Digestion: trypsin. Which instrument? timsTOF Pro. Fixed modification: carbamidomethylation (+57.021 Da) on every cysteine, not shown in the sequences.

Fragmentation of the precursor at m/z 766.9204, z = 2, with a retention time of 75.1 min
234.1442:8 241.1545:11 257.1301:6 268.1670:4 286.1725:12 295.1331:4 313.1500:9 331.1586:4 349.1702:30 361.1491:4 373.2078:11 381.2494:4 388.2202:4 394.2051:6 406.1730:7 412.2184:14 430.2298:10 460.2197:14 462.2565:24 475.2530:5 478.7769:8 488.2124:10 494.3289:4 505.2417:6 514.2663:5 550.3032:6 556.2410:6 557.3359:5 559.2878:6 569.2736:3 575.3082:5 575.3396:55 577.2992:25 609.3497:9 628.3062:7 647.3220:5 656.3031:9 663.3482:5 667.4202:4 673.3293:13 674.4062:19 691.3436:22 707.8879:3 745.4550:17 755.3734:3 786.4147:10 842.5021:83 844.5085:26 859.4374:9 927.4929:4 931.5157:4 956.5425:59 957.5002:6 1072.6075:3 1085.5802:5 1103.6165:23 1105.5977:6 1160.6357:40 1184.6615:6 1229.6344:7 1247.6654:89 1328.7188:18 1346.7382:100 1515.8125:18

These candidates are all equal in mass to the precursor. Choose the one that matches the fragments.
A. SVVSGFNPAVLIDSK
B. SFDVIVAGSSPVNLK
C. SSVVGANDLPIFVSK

Option A: SVVSGFNPAVLIDSK.

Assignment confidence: confident, 99%
Fragment ions: y2 234.1442; y3 349.1702; y4 462.2565; y5 575.3396; y6 674.4062; y7 745.4550; y8 842.5021; y9 956.5425; y9²⁺ 478.7769; y10 1103.6165; y11 1160.6357; y12 1247.6654; y13 1346.7382; b3 286.1725; b4 373.2078; b5 430.2298; b6 577.2992; b7 691.3436; b9 859.4374; b12 1184.6615; y3-H2O 331.1586; y5-H2O 557.3359; y10-H2O 1085.5802; y12-H2O 1229.6344; y13-H2O 1328.7188; b3-H2O 268.1670; b5-H2O 412.2184; b6-H2O 559.2878; b7-H2O 673.3293; a7 663.3482; int PAVL 381.2494; int SGFN 406.1730